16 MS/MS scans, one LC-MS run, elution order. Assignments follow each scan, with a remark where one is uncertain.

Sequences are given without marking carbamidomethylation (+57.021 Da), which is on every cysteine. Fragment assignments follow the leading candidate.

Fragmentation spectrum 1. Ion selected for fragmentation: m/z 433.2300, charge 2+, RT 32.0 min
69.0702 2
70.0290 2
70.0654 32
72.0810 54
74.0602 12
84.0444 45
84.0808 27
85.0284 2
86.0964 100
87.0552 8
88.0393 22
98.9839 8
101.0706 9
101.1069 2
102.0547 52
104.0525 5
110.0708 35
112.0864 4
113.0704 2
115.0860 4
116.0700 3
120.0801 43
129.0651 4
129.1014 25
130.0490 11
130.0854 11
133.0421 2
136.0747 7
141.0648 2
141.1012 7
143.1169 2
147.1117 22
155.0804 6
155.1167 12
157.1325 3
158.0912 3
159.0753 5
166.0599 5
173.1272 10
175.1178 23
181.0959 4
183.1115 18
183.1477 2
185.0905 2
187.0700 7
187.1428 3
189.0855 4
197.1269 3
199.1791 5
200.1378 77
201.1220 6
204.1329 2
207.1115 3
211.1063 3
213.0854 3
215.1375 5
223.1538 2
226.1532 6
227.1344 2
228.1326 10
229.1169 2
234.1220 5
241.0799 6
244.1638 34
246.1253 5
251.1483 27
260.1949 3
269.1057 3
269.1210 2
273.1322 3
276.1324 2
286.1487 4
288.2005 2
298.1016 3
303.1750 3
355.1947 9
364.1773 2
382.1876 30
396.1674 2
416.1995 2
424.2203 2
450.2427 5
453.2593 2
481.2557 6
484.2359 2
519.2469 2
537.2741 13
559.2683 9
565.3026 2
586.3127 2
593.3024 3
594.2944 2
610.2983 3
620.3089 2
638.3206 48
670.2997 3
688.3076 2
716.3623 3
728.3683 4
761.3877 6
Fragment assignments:
74.06,Imm-T
84.04,Imm-Q-17
86.10,Imm-L/I
87.06,a1
101.07,Imm-Q
112.09,Imm-R-17
120.08,Imm-F
158.09,y1-17
175.12,y1
200.14,a2
211.11,b2-17
228.13,b2
286.15,y2-17
303.18,y2
424.22,p-18^2+
450.24,y3
537.27,y4
620.31,y5-18
638.32,y5
Proposed sequence: NITSFQR
Confidence: medium
Likely co-fragmented peptide: LHMVEEGEEPK [z=3] - y1 147.11, y2 244.16, b2 251.15, b3 382.19, b4 481.26, y5 559.27, b5 610.30, y6 688.31

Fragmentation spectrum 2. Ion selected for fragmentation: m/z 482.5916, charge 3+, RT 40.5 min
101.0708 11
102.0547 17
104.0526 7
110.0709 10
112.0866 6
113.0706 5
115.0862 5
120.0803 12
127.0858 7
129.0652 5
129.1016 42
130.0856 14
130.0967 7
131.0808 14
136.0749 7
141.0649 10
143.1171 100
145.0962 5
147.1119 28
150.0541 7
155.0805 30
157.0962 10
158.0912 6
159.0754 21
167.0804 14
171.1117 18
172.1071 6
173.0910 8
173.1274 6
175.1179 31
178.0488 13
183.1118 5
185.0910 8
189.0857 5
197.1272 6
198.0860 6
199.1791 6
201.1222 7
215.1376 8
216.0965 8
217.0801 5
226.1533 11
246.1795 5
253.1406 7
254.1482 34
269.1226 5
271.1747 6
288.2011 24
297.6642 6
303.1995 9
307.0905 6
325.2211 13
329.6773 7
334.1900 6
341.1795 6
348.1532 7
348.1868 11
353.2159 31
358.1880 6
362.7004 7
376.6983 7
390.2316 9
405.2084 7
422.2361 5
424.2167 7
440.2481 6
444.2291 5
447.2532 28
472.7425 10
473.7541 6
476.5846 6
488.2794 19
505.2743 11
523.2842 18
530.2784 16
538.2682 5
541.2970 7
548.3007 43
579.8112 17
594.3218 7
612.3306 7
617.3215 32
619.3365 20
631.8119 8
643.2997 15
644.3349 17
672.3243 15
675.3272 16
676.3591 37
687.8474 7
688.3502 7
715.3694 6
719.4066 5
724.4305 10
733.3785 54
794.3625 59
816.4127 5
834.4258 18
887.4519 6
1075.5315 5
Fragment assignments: none made
Proposed sequence: unknown

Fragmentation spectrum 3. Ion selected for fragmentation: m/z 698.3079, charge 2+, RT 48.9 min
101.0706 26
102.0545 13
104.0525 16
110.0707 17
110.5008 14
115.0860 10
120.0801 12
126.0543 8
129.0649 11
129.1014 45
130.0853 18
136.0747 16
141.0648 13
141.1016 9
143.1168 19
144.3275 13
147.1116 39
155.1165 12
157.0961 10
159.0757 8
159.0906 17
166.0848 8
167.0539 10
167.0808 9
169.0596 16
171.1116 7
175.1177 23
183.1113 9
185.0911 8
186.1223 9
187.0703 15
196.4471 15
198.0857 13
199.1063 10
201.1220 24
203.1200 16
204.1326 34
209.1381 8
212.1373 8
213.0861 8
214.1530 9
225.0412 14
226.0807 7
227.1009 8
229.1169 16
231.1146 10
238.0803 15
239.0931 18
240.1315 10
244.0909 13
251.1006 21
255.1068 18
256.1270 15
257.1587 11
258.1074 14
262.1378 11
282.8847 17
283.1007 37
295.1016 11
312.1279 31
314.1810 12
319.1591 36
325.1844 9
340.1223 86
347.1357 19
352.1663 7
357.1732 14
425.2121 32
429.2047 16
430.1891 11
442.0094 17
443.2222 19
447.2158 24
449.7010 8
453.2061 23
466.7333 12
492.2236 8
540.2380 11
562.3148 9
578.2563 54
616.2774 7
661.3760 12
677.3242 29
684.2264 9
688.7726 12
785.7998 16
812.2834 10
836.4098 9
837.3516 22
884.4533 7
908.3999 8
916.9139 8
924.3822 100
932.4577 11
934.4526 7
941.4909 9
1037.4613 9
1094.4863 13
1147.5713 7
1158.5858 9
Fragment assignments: none made
Proposed sequence: no confident match

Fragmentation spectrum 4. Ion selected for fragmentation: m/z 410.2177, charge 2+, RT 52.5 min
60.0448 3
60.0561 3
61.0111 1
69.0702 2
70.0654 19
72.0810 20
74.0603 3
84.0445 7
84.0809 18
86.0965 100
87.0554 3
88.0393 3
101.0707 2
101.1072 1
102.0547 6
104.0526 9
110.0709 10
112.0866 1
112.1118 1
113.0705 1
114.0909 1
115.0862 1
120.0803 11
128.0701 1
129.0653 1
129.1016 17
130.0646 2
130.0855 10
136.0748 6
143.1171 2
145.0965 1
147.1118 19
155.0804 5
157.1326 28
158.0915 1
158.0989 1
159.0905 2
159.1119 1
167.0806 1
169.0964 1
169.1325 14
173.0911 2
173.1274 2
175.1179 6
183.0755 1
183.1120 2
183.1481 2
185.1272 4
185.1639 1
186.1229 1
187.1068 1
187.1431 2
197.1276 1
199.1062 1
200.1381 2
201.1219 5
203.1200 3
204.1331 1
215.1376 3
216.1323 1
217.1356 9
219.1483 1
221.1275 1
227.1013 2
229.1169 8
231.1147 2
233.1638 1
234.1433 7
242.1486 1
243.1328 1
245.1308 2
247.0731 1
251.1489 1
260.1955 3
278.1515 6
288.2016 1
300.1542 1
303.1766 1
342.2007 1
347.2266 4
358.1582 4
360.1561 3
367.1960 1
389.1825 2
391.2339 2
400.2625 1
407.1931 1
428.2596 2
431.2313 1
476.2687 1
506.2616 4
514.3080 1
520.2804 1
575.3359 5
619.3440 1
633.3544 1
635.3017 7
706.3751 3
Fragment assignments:
84.04,Imm-E-18
84.08,Imm-K-17
86.10,Imm-L/I
88.04,Imm-D
101.11,Imm-K
102.05,Imm-E
104.05,Imm-M
129.10,y1-18
130.09,y1-17
147.11,y1
157.13,a2
185.13,b2
278.15,y2
300.15,b3
342.20,internal IDL
358.16,internal DLE
389.18,y3-18
407.19,y3
520.28,y4
635.30,y5
Proposed sequence: AIDLEMK
Confidence: low

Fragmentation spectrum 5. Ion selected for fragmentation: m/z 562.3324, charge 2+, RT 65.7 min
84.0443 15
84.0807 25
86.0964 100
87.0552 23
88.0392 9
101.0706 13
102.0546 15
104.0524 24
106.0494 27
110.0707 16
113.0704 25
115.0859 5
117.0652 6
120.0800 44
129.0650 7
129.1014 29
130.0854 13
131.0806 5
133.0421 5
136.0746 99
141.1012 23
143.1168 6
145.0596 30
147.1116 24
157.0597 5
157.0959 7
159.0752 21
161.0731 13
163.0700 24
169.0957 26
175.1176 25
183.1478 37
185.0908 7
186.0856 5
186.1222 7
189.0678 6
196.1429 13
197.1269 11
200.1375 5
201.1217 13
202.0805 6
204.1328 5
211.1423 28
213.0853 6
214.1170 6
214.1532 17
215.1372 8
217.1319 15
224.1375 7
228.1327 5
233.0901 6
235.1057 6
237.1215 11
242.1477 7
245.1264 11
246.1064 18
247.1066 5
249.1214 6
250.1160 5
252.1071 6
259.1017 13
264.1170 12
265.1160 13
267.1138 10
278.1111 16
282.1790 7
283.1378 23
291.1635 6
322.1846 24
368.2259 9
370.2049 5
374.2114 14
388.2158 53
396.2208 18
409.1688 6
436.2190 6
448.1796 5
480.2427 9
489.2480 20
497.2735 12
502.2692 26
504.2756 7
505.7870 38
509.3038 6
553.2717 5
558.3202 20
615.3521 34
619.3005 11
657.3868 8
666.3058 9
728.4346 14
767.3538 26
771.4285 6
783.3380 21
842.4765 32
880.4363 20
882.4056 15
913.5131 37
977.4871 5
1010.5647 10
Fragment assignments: none made
Proposed sequence: no reliable match

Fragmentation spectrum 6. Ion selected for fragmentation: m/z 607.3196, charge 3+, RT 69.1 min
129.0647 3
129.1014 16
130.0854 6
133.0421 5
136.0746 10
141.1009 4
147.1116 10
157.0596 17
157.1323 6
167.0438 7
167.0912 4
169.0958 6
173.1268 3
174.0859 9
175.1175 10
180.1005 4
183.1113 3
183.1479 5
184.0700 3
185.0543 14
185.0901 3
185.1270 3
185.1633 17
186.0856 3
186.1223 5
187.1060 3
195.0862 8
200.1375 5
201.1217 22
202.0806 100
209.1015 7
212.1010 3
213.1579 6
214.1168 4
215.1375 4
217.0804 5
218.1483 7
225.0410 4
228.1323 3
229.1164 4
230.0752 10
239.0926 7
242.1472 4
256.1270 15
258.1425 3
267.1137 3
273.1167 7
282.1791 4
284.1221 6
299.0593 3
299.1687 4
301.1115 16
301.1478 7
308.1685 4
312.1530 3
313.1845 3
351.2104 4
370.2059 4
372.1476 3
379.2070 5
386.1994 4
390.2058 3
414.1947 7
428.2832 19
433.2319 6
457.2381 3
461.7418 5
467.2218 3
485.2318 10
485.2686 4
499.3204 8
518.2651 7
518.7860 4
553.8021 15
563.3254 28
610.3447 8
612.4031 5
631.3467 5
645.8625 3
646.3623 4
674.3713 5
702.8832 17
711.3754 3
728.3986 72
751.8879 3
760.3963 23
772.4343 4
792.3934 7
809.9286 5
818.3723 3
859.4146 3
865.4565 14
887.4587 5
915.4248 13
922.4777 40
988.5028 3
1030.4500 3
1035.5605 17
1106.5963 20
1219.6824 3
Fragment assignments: none made
Proposed sequence: no reliable match

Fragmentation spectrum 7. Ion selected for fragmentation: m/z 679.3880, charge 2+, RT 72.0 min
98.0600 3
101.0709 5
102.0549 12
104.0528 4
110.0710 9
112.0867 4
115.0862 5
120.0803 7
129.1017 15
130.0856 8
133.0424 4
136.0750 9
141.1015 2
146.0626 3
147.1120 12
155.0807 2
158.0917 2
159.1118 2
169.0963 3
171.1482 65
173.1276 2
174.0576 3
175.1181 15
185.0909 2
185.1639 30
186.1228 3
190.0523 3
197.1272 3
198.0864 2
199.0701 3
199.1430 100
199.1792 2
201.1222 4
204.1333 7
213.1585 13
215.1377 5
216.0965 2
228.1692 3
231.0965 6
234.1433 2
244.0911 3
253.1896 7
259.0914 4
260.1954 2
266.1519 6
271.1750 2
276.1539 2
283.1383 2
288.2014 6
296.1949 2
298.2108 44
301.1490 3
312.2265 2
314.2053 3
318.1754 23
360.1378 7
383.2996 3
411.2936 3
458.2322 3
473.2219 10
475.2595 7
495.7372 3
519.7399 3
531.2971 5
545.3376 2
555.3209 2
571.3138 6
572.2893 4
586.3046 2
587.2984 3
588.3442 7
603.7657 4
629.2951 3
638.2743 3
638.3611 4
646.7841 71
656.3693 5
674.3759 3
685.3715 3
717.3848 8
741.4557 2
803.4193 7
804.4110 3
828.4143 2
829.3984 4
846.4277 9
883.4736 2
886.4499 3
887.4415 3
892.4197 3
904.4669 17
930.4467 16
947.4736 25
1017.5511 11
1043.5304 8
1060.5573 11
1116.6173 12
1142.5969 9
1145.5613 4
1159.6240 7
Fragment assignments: none made
Proposed sequence: no peptide assigned

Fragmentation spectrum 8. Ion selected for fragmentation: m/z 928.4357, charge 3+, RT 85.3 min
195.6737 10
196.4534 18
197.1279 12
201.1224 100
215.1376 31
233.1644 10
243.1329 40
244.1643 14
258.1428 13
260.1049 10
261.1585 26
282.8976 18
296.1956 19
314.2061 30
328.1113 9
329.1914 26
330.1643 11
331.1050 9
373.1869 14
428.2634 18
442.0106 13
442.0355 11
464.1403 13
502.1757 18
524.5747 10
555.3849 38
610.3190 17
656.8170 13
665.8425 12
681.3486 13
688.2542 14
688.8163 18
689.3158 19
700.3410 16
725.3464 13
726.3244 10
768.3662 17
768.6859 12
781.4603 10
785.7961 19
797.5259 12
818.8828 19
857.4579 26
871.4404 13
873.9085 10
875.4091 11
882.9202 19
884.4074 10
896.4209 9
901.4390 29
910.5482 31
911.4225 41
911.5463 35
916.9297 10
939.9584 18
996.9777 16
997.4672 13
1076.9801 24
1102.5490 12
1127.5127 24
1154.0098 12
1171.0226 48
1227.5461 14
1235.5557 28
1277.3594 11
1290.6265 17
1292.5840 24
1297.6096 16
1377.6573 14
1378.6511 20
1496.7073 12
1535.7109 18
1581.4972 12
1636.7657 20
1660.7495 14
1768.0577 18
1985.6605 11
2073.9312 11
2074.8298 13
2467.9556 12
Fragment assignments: none made
Proposed sequence: not identified

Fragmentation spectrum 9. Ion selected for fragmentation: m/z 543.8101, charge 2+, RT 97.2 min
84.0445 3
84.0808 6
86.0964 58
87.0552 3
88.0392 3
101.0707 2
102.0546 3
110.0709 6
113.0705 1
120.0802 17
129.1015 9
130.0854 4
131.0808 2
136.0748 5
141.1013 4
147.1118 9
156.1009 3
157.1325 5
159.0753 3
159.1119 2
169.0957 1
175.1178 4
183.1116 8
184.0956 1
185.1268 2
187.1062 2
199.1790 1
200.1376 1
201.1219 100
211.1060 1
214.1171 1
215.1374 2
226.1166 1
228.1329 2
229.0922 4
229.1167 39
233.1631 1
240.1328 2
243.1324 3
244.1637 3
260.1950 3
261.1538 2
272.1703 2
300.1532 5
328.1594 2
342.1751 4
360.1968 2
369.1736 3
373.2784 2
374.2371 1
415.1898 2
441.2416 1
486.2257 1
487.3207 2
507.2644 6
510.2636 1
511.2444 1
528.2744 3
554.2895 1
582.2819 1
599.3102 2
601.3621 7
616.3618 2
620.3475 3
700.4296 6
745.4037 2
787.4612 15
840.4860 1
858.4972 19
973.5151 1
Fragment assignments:
84.08,Imm-K-17
86.10,Imm-L/I
87.06,Imm-N
88.04,a1
129.10,y1-18
130.09,y1-17
131.08,internal AS-28
147.11,y1
157.13,internal LA-28
159.08,internal AS
159.11,internal SV-28
169.10,internal SV-18
185.13,internal LA
187.11,internal SV
200.14,internal NL-28
201.12,a2
211.11,b2-18
214.12,internal VN
228.13,internal NL
229.09,internal NN
229.12,b2
260.20,y2
300.15,b3
328.16,internal VNN
342.18,internal NNL
369.17,b4-18
373.28,y3
415.19,internal SVNN
441.24,internal VNNL
487.32,y4
582.28,b6-18
601.36,y5
700.43,y6
787.46,y7
840.49,y8-18
858.50,y8
Proposed sequence: DLASVNNLLK
Confidence: fairly high
Share of listed intensity explained: 77% | Bonds covered: 8 of 9

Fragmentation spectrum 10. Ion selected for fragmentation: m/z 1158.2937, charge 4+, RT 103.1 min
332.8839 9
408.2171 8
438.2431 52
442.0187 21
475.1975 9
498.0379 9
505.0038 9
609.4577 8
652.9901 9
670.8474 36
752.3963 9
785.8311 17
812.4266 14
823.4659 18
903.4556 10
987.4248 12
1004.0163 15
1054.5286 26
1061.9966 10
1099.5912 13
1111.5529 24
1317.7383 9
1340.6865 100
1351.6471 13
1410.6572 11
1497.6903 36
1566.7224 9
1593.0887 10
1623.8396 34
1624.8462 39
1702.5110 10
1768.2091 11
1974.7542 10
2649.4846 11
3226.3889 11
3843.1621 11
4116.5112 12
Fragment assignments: none made
Proposed sequence: no reliable match

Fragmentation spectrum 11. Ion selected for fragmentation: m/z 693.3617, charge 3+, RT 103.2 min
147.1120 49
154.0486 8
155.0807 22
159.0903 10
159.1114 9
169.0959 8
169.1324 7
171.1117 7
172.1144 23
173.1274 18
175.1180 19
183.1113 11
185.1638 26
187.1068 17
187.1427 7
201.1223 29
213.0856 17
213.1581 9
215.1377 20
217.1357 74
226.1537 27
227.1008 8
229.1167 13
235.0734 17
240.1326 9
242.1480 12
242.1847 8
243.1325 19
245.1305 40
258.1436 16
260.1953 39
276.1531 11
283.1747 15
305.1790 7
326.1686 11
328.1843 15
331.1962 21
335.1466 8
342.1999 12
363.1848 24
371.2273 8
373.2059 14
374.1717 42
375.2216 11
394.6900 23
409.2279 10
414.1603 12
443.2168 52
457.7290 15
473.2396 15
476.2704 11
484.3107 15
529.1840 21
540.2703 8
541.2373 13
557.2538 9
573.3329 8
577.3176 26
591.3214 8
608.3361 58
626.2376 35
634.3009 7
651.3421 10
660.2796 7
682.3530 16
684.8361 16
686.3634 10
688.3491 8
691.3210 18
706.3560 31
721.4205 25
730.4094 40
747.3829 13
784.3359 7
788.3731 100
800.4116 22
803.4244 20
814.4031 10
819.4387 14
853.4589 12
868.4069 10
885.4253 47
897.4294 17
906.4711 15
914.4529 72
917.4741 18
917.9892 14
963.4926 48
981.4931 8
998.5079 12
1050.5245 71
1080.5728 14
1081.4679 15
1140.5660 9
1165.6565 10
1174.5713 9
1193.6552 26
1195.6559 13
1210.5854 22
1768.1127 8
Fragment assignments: none made
Proposed sequence: no peptide assigned

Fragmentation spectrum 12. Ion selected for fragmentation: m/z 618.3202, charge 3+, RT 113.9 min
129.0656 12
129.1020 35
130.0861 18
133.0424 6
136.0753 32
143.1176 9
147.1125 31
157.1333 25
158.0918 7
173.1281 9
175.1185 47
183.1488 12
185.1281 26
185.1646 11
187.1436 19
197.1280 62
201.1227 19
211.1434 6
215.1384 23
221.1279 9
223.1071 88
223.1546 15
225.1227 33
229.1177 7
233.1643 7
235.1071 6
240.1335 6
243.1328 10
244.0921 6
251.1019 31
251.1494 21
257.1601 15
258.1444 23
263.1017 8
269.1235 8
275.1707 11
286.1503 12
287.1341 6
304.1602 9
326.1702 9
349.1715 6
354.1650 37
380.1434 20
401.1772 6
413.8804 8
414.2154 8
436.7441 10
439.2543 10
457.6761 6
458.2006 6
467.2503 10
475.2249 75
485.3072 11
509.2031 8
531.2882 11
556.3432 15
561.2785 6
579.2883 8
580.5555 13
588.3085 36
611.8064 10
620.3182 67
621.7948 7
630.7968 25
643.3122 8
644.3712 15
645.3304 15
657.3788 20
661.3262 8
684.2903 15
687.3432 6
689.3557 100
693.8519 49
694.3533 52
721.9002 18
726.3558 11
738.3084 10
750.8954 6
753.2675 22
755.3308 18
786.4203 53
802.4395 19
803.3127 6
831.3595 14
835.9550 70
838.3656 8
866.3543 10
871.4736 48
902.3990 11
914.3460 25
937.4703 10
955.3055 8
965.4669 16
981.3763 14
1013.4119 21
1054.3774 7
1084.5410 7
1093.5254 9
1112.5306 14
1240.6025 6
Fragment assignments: none made
Proposed sequence: unidentified

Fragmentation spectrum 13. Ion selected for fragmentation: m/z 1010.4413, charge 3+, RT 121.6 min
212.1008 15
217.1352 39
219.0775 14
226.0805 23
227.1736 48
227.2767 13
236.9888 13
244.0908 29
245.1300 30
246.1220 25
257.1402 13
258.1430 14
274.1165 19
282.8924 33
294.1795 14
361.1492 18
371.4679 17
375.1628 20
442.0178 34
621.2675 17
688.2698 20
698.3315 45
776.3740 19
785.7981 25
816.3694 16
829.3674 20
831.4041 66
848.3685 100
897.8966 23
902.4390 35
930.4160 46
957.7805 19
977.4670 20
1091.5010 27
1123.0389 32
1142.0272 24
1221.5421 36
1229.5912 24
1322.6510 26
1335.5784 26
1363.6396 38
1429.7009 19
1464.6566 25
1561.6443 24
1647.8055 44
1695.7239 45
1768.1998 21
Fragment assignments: none made
Proposed sequence: unknown

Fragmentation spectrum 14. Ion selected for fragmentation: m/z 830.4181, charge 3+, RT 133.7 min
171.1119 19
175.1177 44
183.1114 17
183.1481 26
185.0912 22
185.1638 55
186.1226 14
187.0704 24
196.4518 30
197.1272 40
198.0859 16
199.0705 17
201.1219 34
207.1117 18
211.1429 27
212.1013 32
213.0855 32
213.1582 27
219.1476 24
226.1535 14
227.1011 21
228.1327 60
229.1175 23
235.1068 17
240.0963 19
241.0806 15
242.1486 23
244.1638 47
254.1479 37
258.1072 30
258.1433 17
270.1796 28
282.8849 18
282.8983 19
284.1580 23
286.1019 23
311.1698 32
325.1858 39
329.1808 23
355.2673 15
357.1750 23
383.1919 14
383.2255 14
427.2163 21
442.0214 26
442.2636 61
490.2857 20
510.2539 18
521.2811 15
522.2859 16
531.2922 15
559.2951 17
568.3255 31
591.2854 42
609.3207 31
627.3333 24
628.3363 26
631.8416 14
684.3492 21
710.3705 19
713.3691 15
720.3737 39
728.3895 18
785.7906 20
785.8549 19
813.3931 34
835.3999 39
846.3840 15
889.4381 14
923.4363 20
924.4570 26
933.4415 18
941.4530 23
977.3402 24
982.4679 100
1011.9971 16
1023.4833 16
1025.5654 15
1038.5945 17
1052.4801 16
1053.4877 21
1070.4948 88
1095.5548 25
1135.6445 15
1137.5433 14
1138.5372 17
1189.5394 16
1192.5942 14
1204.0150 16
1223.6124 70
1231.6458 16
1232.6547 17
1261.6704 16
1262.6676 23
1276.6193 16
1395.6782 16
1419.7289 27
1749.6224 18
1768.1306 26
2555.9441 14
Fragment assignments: none made
Proposed sequence: unidentified

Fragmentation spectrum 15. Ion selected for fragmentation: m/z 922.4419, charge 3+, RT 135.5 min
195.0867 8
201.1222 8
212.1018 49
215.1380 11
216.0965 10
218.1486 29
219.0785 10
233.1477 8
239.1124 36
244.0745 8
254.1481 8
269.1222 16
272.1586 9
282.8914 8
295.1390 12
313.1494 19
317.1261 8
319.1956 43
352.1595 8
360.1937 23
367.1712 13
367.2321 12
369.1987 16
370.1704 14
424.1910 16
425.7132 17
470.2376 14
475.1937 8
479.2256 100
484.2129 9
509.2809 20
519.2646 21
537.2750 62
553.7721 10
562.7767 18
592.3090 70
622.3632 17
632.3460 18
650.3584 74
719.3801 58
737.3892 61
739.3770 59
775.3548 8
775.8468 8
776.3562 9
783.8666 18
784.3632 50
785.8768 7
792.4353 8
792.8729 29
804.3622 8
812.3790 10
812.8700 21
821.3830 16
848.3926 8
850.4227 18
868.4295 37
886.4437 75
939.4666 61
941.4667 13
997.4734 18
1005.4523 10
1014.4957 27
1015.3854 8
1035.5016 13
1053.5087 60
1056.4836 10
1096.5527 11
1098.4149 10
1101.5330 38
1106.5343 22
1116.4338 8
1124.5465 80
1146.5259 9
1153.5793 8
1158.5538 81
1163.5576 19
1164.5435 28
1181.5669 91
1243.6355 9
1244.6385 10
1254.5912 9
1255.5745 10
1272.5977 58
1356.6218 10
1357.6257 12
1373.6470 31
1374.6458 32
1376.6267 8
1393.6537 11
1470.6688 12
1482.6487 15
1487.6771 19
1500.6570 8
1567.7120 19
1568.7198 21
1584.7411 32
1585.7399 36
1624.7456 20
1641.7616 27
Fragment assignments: none made
Proposed sequence: unassigned

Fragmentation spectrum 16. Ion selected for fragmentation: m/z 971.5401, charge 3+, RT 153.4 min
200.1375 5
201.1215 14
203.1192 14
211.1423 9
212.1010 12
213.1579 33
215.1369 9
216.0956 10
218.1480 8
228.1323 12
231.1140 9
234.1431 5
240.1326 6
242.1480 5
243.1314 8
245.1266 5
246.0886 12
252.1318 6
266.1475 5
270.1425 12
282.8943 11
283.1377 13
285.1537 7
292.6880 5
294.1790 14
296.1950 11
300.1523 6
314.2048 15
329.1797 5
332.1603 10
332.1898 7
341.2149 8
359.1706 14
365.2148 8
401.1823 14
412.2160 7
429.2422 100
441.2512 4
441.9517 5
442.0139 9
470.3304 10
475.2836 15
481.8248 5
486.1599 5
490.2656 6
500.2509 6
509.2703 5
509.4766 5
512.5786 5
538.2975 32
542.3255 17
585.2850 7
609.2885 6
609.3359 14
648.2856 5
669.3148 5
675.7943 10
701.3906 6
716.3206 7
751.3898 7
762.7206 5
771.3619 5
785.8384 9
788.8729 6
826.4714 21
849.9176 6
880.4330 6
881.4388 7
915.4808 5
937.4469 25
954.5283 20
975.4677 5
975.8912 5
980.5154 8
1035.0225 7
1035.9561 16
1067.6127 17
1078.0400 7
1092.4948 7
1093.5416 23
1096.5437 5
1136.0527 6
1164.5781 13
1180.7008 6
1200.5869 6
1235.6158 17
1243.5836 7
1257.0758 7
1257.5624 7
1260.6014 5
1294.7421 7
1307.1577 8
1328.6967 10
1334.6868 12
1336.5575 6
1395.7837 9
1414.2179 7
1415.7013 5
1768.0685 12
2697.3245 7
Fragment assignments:
200.14,y2-18
201.12,y2-17
203.12,a2
218.15,y2
231.11,b2
283.14,internal PNA
285.15,internal GNL
329.18,internal LTN
332.16,b3
332.19,y3
341.21,internal NLL
401.18,b4-18
412.22,y4-17
429.24,y4
500.25,b5-18
542.33,y5
716.32,b7-18
826.47,y8
Proposed sequence: MVTSVSEVTSVGNLLTNLIKGNLLPNAK
Confidence: fairly high
Share of listed intensity explained: 27% | Bonds covered: 7 of 27

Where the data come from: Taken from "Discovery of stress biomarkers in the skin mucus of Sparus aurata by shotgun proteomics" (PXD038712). The sample under study is from Sparus aurata. Experimental condition: material: skin mucus; treatment: repeated net-handling. The proteins underwent trypsin digestion. These spectra were measured on Q Exactive.